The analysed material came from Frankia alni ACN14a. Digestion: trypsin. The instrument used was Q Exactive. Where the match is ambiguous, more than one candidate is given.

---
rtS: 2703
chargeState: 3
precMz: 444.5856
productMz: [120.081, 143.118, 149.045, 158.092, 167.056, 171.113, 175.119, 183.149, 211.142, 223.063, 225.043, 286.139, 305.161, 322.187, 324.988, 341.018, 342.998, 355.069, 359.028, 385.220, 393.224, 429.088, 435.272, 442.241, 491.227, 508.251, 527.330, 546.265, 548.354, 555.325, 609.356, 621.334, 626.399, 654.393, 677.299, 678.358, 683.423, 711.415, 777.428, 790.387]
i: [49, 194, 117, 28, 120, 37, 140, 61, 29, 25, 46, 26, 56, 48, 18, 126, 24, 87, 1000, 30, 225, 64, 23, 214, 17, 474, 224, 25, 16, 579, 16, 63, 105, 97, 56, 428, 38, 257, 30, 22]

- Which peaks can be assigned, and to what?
  120.081	b2-NH3++
143.118	internal GL-CO
158.092	y1-NH3
171.113	internal GL
175.119	y1
286.139	internal VEG
305.161	y2-NH3
322.187	y2
385.220	b3
393.224	y3
442.241	b4
491.227	y4-NH3
508.251	y4
527.330	a5
555.325	b5
621.334	y5
626.399	a6
654.393	b6
678.358	y6
683.423	a7
711.415	b7
777.428	y7

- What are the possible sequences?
  * RVEGLVGIDAFR, confident, 99%

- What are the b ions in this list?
  b3, b4, b5, b6 and b7.